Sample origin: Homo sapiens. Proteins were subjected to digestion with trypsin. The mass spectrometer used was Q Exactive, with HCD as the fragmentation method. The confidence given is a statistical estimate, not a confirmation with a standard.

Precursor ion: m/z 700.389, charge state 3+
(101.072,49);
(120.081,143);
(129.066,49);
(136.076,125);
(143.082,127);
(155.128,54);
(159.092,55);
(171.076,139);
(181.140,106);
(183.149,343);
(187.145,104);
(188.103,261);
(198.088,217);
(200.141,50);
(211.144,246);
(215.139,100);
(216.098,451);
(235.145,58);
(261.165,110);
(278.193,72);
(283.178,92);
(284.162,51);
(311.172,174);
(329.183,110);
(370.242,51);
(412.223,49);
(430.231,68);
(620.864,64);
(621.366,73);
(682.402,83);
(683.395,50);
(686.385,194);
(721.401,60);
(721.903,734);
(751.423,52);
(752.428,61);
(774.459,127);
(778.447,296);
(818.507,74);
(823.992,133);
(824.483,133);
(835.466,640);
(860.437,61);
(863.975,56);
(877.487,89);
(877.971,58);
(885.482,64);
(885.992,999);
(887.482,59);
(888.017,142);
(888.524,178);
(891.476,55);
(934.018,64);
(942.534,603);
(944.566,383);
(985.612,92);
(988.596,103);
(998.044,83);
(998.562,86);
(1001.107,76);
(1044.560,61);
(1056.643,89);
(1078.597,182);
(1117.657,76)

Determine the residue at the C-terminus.
Residue: arginine (R).

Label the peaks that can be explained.
181.140 = y1 +R(+6.02) | 278.193 = y2 +P | 682.402 = y6 | 1078.597 = y10 | 620.864 = y11++ +R(+6.02) | 686.385 = y12++ +M | 721.903 = y13++ +A | 778.447 = y14++ +I | 835.466 = y15++ +N | 885.992 = y16++ +T | 942.534 = y17++ +L | 216.098 = b2 +NT | 329.183 = b3 +L | 430.231 = b4 +T | 261.165 = y2-NH3 | 877.487 = y16-NH3++ | 934.018 = y17-NH3++ | 198.088 = b2-H2O | 311.172 = b3-H2O | 412.223 = b4-H2O | 188.103 = a2 | 183.149 = int. LP-CO | 187.145 = int. TL-CO | 211.144 = int. LP | 215.139 = int. TL | 136.076 = Y immonium | 621.366 = y11++ 13C

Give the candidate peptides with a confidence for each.
NTLTNIAMR(+6.02)PGLEGYALPR(+6.02) (prob. 0.99)